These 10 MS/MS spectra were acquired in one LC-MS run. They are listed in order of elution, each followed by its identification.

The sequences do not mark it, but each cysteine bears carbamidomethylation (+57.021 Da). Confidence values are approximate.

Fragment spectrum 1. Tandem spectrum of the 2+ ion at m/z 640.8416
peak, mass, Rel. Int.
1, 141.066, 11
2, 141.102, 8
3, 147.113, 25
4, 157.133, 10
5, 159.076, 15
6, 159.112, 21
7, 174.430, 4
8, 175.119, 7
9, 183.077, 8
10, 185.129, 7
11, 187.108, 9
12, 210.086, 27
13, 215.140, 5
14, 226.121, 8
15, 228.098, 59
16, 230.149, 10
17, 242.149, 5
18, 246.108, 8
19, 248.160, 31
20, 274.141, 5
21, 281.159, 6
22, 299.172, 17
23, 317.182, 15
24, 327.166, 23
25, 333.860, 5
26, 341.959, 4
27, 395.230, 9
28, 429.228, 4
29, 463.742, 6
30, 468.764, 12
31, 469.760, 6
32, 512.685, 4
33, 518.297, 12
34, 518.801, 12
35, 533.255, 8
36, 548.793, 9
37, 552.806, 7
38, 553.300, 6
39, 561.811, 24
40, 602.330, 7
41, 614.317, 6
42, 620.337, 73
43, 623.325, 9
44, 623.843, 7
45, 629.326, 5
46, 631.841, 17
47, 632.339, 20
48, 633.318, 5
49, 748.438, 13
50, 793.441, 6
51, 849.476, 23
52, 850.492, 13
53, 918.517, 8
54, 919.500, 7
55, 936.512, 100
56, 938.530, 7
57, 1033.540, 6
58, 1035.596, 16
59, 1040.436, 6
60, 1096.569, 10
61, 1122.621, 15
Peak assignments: 147.113 y1, 248.160 y2, 395.230 y3, 620.337 y5, 748.438 y6, 849.476 y7, 936.512 y8, 468.764 y8++, 1035.596 y9, 518.297 y9++, 1122.621 y10, 561.811 y10++, 159.076 b2, 246.108 b3, 533.255 b6, 1033.540 b10, 230.149 y2-H2O, 602.330 y5-H2O, 918.517 y8-H2O, 919.500 y8-NH3, 552.806 y10-H2O++, 553.300 y10-NH3++, 141.066 b2-H2O, 228.098 b3-H2O, 327.166 b4-H2O, 631.841 parent-H2O++, 632.339 parent-NH3++, 159.112 int SV-CO, 187.108 int SV, 274.141 int SVS, 299.172 int STK-H2O, 317.182 int STK, 518.801 y9++ isotope
Interpretation: GTSVSTKPQFTK (99%)
Precursor mass error: -6.7 ppm; Backbone bonds with an ion: 9 of 11; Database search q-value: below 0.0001

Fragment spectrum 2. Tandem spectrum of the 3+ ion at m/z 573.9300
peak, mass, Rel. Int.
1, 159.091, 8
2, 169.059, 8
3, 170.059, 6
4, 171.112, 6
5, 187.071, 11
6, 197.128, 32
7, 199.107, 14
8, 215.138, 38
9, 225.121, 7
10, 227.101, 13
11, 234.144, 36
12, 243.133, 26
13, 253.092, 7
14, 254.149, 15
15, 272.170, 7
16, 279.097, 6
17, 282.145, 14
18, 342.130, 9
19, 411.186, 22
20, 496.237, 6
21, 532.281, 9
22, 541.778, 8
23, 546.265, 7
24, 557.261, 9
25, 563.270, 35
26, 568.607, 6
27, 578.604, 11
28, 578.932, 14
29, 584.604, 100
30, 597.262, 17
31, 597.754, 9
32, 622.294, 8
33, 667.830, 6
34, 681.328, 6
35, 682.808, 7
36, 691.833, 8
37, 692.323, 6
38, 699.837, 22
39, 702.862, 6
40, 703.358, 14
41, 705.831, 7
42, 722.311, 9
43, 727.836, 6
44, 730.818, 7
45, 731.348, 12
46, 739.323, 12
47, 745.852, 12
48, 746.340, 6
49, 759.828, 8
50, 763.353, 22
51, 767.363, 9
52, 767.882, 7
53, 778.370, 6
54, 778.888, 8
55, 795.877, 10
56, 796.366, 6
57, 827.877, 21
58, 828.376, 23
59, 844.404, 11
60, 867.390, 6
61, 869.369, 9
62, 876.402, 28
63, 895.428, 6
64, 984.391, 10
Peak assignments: 234.144 y2, 496.237 y4, 597.262 y10++, 739.323 y13++, 795.877 y14++, 243.133 b2, 730.818 y13-NH3++, 225.121 b2-H2O, 215.138 a2
Interpretation: EINGIHEESNTFDSK (90%)
Precursor mass error: -3.8 ppm; Backbone bonds with an ion: 5 of 14; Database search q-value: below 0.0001

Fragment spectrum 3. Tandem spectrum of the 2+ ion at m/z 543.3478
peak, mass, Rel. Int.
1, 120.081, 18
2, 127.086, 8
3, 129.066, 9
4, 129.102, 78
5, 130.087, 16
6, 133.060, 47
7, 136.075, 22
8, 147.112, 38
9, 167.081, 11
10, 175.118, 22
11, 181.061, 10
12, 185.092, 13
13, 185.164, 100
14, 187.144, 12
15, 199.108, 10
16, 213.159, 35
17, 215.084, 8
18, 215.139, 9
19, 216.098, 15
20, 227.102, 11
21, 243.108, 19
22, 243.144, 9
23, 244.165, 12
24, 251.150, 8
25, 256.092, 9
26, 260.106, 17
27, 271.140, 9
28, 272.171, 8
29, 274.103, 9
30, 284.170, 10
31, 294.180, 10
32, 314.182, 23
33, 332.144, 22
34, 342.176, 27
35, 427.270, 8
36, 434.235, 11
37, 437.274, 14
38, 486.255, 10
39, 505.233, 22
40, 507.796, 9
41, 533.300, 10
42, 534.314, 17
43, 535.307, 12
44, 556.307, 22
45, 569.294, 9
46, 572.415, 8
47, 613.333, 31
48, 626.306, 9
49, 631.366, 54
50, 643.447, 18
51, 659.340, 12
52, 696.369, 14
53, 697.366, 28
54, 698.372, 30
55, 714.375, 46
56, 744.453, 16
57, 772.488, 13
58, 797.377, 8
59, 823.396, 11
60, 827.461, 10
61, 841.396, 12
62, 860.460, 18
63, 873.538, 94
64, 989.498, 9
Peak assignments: 147.112 y1, 572.415 y5, 643.447 y6, 772.488 y7, 873.538 y8, 437.274 y8++, 213.159 b2, 129.102 y1-H2O, 130.087 y1-NH3, 185.164 a2
Interpretation: VITEAAILKK (99%)
Precursor mass error: -4.2 ppm; Backbone bonds with an ion: 5 of 9; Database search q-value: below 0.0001
Probably co-isolated: GAMLTGPPGTGK, 2+, precursor 543.78. Ions: 129.066 b2, 260.106 b3, 556.307 y6, 613.333 y7, 714.375 y8, 827.461 y9

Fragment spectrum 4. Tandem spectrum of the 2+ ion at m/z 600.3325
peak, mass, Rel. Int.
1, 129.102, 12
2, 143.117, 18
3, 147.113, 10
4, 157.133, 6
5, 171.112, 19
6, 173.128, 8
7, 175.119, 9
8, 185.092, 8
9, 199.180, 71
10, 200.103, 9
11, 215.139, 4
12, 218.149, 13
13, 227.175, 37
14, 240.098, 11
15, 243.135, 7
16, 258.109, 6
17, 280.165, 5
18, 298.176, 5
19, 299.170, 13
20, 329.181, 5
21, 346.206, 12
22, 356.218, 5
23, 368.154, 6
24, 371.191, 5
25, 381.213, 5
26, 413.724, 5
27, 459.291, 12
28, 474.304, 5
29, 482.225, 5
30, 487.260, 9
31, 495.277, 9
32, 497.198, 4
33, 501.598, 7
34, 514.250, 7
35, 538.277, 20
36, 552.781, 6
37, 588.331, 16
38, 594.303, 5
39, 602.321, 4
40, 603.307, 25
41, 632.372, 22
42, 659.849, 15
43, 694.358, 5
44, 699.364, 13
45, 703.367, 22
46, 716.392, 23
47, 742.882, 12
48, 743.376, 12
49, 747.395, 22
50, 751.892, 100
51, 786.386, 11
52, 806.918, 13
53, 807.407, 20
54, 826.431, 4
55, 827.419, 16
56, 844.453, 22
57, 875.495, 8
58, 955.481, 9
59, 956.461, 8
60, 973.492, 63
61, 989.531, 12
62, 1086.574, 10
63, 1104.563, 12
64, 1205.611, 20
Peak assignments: 147.113 y1, 218.149 y2, 346.206 y3, 459.291 y4, 588.331 y5, 716.392 y6, 844.453 y7, 973.492 y8, 1086.574 y9, 227.175 b2, 356.218 b3, 129.102 y1-H2O, 329.181 y3-NH3, 699.364 y6-NH3, 826.431 y7-H2O, 827.419 y7-NH3, 413.724 y7-H2O++, 955.481 y8-H2O, 956.461 y8-NH3, 199.180 a2, 371.191 int LEQ
Interpretation: LLEQQELQAK (99%)
Precursor mass error: -4.4 ppm; Backbone bonds with an ion: 9 of 9; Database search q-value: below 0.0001
Probably co-isolated: VAQPSITDNKDGTVTVR, 3+, precursor 600.98. Ions: 171.112 b2, 175.119 y1, 299.170 b3, 474.304 y4, 632.372 y6, 747.395 y7, 875.495 y8, 989.531 y9, 1104.563 y10, 1205.611 y11

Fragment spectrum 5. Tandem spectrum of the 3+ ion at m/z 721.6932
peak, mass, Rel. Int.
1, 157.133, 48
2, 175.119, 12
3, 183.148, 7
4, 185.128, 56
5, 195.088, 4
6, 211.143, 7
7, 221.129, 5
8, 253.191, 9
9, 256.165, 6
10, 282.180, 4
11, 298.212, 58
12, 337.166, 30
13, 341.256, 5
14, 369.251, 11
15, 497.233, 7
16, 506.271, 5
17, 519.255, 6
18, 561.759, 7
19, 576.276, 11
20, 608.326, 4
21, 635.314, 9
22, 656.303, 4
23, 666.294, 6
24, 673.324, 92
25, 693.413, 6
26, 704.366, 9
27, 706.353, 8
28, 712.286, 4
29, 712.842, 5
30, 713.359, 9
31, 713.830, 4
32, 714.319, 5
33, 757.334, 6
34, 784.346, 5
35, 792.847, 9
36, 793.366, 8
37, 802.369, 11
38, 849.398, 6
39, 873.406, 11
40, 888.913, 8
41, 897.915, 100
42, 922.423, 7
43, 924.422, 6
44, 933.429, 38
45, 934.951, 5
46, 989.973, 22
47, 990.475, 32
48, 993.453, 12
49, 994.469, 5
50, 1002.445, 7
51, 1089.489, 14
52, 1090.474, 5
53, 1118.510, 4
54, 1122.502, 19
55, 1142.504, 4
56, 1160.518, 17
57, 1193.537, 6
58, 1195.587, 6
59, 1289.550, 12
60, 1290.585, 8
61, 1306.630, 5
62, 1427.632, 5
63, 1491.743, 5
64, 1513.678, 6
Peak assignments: 175.119 y1, 519.255 y4, 576.276 y5, 673.324 y6, 337.166 y6++, 802.369 y7, 873.406 y8, 1002.445 y9, 1089.489 y10, 1160.518 y11, 1289.550 y12, 1513.678 y14, 757.334 y14++, 792.847 y15++, 849.398 y16++, 897.915 y17++, 933.429 y18++, 989.973 y19++, 185.128 b2, 298.212 b3, 369.251 b4, 656.303 y6-NH3, 784.346 y7-H2O, 1142.504 y11-H2O, 888.913 y17-H2O++, 924.422 y18-H2O++, 157.133 a2, 341.256 a4, 183.148 int PL-CO, 211.143 int PL, 282.180 int LAP, 506.271 int PLASH, 635.314 int PLASHE, 990.475 y19++ isotope
Interpretation: ALLAPLASHEASEAEPGSQER (99%)
Precursor mass error: -1.2 ppm; Backbone bonds with an ion: 16 of 20; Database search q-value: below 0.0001

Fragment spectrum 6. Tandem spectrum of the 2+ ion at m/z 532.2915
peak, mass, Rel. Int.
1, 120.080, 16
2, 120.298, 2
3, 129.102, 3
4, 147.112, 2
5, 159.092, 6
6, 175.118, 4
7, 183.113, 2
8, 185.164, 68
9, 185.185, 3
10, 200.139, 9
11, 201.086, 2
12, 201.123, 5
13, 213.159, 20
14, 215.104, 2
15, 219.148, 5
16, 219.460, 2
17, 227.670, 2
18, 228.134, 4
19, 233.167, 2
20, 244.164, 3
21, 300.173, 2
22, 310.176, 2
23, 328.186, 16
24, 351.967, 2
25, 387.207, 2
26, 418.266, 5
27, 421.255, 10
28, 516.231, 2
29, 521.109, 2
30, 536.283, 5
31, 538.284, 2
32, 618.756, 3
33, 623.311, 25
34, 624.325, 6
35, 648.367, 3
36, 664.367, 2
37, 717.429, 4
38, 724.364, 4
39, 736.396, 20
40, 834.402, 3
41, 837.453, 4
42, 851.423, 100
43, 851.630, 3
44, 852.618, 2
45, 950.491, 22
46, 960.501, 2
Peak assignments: 175.118 y1, 421.255 y3, 536.283 y4, 623.311 y5, 736.396 y6, 851.423 y7, 950.491 y8, 213.159 b2, 328.186 b3, 834.402 y7-NH3, 310.176 b3-H2O, 185.164 a2, 183.113 int IS-H2O, 201.123 int IS, 120.080 immonium F
Interpretation: IVDISDVFR (99%)
Precursor mass error: -2.4 ppm; Backbone bonds with an ion: 7 of 8; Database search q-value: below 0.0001

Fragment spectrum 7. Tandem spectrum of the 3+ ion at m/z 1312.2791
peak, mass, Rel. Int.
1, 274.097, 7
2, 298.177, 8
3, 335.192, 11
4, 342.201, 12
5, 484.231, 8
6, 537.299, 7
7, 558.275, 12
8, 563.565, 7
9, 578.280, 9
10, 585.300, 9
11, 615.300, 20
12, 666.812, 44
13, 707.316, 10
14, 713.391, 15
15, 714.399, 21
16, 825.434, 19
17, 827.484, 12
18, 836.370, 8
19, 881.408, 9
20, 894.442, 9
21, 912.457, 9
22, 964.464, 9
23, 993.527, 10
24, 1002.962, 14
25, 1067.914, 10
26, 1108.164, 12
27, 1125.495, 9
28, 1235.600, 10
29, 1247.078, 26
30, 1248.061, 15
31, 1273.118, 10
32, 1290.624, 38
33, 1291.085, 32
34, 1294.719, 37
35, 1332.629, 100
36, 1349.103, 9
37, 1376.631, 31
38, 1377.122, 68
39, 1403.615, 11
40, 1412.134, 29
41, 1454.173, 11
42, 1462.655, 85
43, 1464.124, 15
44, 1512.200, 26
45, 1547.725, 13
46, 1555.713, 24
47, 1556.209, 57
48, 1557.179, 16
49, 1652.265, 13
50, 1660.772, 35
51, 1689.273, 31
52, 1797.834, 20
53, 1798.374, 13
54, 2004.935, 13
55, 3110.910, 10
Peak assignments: 335.192 y3, 578.280 y5, 707.316 y6, 836.370 y7, 964.464 y8, 1332.629 y12, 666.812 y12++, 881.408 y16++, 2004.935 y18, 1002.962 y18++, 1247.078 y22++, 1376.631 y25++, 1412.134 y26++, 1462.655 y27++, 1512.200 y28++, 1555.713 y29++, 1660.772 y31++, 1689.273 y32++, 342.201 b3, 558.275 b5, 615.300 b6, 825.434 b8, 912.457 b9, 1403.615 y26-NH3++, 1454.173 y27-NH3++, 1652.265 y31-NH3++, 894.442 b9-H2O, 993.527 b10-H2O, 298.177 int PLS, 1377.122 y25++ isotope, 1556.209 y29++ isotope
Interpretation: VLESEGPLSVTAGDSPFMLNEESNVPAAEKEEQDSTK (90%)
Precursor mass error: -4.0 ppm; Backbone bonds with an ion: 17 of 36; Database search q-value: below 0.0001

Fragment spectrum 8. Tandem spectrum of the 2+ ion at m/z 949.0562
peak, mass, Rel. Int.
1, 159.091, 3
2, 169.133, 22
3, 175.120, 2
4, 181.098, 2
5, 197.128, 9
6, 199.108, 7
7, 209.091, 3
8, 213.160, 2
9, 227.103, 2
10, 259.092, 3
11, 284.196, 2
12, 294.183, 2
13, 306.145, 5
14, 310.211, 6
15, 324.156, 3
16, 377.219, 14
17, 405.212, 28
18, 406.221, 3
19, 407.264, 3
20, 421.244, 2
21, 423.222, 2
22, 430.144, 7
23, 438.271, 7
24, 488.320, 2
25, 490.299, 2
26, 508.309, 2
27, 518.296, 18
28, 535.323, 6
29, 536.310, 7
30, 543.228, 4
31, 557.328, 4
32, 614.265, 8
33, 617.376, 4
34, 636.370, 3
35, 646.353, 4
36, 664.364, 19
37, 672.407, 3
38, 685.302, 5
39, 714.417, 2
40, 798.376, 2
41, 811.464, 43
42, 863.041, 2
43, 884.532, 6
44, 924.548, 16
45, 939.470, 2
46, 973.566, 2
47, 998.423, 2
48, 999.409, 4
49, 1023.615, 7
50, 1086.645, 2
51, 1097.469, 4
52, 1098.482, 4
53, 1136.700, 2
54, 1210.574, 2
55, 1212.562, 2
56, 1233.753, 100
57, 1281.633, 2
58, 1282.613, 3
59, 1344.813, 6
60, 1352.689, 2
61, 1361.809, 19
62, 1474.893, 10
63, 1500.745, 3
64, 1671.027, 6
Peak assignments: 175.120 y1, 488.320 y4, 714.417 y6, 811.464 y7, 924.548 y8, 1023.615 y9, 1136.700 y10, 1233.753 y11, 617.376 y11++, 1361.809 y12, 1474.893 y13, 1671.027 y15, 884.532 y16++, 227.103 b2, 324.156 b3, 423.222 b4, 536.310 b5, 664.364 b6, 973.566 b9, 1086.645 b10, 672.407 y12-H2O++, 209.091 b2-H2O, 306.145 b3-H2O, 405.212 b4-H2O, 518.296 b5-H2O, 646.353 b6-H2O, 199.108 a2, 508.309 a5, 636.370 a6, 169.133 int PV-CO, 197.128 int PV, 213.160 int VL, 294.183 int PPV, 310.211 int PVL, 407.264 int PPVL, 438.271 int PVLQ, 535.323 int PPVLQ
Interpretation: EPPVLQPLVLPPELSIR (99%)
Precursor mass error: -5.6 ppm; Backbone bonds with an ion: 13 of 16; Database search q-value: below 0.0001

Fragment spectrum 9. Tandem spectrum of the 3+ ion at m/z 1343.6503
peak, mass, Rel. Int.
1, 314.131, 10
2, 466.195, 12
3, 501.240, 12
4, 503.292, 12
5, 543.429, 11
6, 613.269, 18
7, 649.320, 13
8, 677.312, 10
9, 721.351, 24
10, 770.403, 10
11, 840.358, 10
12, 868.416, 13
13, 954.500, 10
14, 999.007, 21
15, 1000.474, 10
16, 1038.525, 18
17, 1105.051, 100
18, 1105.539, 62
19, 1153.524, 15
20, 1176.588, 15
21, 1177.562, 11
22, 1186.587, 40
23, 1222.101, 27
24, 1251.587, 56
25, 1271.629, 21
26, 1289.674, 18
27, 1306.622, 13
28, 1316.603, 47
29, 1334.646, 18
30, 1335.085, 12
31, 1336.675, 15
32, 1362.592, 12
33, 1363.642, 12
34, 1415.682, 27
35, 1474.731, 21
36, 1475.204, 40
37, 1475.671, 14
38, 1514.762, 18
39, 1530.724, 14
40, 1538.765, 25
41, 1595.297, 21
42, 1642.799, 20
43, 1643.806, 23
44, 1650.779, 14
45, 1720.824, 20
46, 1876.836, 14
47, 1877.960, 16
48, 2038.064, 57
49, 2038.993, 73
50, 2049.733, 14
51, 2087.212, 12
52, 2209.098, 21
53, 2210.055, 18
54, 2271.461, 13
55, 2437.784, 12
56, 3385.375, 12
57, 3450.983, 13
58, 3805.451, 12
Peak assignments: 503.292 y4, 1176.588 y11, 1289.674 y12, 770.403 y14++, 999.007 y18++, 2209.098 y20, 1105.051 y20++, 1186.587 y21++, 1222.101 y22++, 1271.629 y23++, 1474.731 y26++, 1538.765 y27++, 1595.297 y28++, 677.312 b6, 1177.562 b10-H2O, 649.320 a6
Interpretation: LYPSESYLQNYEVAYPDCSPIHLISEASLADLNTR (90%)
Precursor mass error: +3.5 ppm; Backbone bonds with an ion: 13 of 34; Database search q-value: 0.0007

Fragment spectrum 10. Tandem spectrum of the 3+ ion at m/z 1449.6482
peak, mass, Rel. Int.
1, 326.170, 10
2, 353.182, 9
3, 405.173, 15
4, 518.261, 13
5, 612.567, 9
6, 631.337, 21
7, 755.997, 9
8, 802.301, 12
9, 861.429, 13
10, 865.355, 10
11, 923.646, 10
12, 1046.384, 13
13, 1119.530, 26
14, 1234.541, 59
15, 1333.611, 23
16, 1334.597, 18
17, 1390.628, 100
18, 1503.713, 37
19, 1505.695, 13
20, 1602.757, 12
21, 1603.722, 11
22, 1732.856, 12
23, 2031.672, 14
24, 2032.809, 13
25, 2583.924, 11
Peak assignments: 405.173 y3, 518.261 y4, 631.337 y5, 861.429 y7, 1119.530 y9, 1234.541 y10, 1333.611 y11, 1390.628 y12, 1503.713 y13, 1602.757 y14, 802.301 b7, 1046.384 b9
Interpretation: DLEEEGEEDEGLEEDAELLTELQEVLGVDEETELLDDR (90%)
Precursor mass error: -2.7 ppm; Backbone bonds with an ion: 12 of 37; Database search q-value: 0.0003

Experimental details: The sample is from Cricetulus griseus. Recorded for this sample: strain: CHO-K1 (monoclonal antibody producing); material: cells; medium: SFM-II; treatment: temperature shift to 31 °C. Protease for the digest: trypsin. Fragmentation was carried out by HCD, with Orbitrap Eclipse as the instrument.